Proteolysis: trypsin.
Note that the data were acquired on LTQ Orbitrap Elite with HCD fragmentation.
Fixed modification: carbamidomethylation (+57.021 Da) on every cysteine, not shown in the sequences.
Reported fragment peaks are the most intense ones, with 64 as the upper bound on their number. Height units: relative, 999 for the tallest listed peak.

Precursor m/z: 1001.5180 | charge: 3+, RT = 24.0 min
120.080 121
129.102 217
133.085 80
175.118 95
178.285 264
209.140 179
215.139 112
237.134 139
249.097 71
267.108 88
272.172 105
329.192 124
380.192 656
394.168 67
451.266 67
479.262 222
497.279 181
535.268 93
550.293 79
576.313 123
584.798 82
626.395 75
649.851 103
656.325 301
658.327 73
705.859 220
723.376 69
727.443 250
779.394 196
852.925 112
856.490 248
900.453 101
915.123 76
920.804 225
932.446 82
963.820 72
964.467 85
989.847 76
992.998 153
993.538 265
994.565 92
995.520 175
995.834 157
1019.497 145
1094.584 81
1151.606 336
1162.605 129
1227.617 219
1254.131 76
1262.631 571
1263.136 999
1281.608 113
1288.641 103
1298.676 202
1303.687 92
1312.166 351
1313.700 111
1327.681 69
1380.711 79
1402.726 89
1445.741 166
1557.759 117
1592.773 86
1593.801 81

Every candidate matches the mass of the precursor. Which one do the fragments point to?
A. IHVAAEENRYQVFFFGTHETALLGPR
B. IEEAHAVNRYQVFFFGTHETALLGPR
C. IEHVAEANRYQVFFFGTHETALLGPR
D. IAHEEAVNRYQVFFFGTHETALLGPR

Candidate C, IEHVAEANRYQVFFFGTHETALLGPR.

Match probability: 99%
Ion assignments: 120.080 [imm(F)], 175.118 [y1], 209.140 [int. HV-28], 215.139 [a2], 237.134 [int. HV], 249.097 [int. EH-18], 267.108 [int. EH], 272.172 [y2], 329.192 [y3], 380.192 [b3], 451.266 [a4], 479.262 [b4], 497.279 [y9^2], 550.293 [b5], 576.313 [y11^2], 626.395 [y6], 649.851 [y12^2], 656.325 [b11^2], 705.859 [b12^2], 723.376 [y13^2], 727.443 [y7], 779.394 [b13^2], 852.925 [b14^2], 856.490 [y8], 920.804 [y24^3], 963.820 [y25^3], 993.538 [y9], 995.520 [prec-18^3], 995.834 [prec-17^3], 1094.584 [y10], 1151.606 [y11], 1162.605 [y20^2], 1254.131 [y22-17^2], 1262.631 [y22^2], 1263.136 [y22^2 iso1], 1298.676 [y12], 1303.687 [y23-17^2], 1312.166 [y23^2], 1380.711 [y24^2], 1445.741 [y13], 1557.759 [b13]